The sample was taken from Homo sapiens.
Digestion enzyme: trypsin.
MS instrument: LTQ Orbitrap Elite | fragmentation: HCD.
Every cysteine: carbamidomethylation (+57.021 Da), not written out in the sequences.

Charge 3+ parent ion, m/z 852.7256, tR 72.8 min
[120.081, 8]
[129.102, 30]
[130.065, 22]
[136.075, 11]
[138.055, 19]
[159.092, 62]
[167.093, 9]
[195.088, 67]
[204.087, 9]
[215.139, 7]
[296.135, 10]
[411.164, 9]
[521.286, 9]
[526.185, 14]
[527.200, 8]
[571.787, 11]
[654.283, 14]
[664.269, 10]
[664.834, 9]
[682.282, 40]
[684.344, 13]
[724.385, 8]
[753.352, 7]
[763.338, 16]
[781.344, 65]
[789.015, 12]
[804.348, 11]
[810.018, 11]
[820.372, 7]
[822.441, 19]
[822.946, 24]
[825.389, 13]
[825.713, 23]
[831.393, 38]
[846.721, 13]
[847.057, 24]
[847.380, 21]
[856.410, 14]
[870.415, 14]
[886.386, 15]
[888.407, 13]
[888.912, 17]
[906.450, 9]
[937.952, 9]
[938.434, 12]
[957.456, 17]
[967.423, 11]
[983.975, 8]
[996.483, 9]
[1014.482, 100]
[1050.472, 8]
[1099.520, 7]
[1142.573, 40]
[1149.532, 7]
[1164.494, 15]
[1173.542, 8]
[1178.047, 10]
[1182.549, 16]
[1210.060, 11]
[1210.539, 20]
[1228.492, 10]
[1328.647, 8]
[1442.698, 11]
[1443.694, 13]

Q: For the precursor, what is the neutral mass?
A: 2555.155 Da, which is the difference m/z − 1.00728 multiplied by 3.

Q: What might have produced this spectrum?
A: HGTDDGVVWM(+15.99)NWKGSWYSMRK
Est. probability: 0.99

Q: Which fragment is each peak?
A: 1014.482 = y8; 195.088 = b2; 781.344 = b8; 159.092 = W immonium; 682.282 = b7; 1142.573 = y9; 129.102 = y1-18; 847.057 = p-17(3+); 888.912 = y13(2+) isotope; 957.456 = y7; 763.338 = b8-18; 870.415 = y6; 654.283 = a7; 856.410 = y13-64(2+); 526.185 = b5; 684.344 = y5; 846.721 = p-18(3+); 888.407 = y13(2+); 1443.694 = y11 isotope; 136.075 = Y immonium; 571.787 = y9(2+); 967.423 = b9; 1210.060 = y20(2+); 1442.698 = y11; 1228.492 = b11; 664.269 = b7-18; 296.135 = b3; 1178.047 = y20-64(2+); 167.093 = a2; 521.286 = y4; 996.483 = y8-18; 937.952 = y14(2+); 411.164 = b4; 664.834 = y10(2+); 1328.647 = y10; 753.352 = a8

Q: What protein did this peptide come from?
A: Fibrinogen beta chain (FGB, P02675), residues 459 to 479.

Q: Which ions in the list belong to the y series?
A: y4, y5, y6, y7, y8, y9, y10, y11, y13, y14 and y20.

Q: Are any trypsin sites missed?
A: Yes; the enzyme missed 2, after K13 and R20.

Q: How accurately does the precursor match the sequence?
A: From the calculated m/z, 852.7231, an error of +2.9 ppm follows.